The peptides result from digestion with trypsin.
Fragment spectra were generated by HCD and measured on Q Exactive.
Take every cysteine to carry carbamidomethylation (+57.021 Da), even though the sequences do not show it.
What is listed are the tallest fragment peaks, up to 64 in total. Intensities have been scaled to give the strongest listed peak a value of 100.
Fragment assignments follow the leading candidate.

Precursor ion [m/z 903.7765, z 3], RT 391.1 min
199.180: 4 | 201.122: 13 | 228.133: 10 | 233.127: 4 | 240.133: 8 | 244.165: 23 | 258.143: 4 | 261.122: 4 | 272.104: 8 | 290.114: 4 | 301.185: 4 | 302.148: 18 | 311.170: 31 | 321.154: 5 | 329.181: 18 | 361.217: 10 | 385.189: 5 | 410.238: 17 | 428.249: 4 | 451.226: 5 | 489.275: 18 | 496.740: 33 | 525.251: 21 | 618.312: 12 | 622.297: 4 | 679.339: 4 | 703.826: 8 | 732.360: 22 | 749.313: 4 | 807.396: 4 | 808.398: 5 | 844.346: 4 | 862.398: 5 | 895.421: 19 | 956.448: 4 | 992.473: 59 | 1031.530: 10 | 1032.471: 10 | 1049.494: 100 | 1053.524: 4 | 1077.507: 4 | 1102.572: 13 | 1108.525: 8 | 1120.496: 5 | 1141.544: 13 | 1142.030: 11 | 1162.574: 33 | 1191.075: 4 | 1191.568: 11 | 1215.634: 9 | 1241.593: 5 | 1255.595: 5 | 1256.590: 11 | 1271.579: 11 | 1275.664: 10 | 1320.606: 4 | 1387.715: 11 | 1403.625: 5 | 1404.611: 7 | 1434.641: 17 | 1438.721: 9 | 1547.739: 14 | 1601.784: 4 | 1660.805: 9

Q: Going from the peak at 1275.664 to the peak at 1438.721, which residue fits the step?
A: Gap 163.057: tyrosine (Y), residue mass 163.063.

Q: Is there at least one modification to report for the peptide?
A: No modification to report.

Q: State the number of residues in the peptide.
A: Residues: 24.

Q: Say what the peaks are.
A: internal-VT (201.12); b3+ (228.13); internal-PY-CO (233.13); internal-GVT-H2O (240.13); internal-GVT (258.14); internal-PY (261.12); a4+ (301.19); b4-H2O+ (311.17); b4+ (329.18); y3+ (361.22); b5-H2O+ (410.24); b5+ (428.25); y4+ (489.28); y8++ (496.74); y9++ (525.25); y5+ (618.31); y6+ (732.36); y7+ (895.42); y8+ (992.47); y9-NH3+ (1032.47); y9+ (1049.49); b11+ (1108.53); y19++ (1141.54); y10+ (1162.57); y20++ (1191.08); y21++ (1241.59); b12+ (1271.58); y11+ (1275.66); b13+ (1434.64); y12+ (1438.72); b14+ (1547.74); y13+ (1601.78); b15+ (1660.81)

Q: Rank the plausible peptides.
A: AGVTVEELGDHYYLLGPYNEQSVR
Estimated confidence: 99%

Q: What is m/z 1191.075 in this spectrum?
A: The signal at m/z 1191.075 corresponds to y20++, namely the last 20 residues (VEELGDHYYLLGPYNEQSVR), charge 2+.

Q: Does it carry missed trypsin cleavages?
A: No, none.

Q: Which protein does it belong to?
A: Glycogen [starch] synthase (TRIADDRAFT_20144, B3RJN2, Trichoplax adhaerens), residues 39 to 62.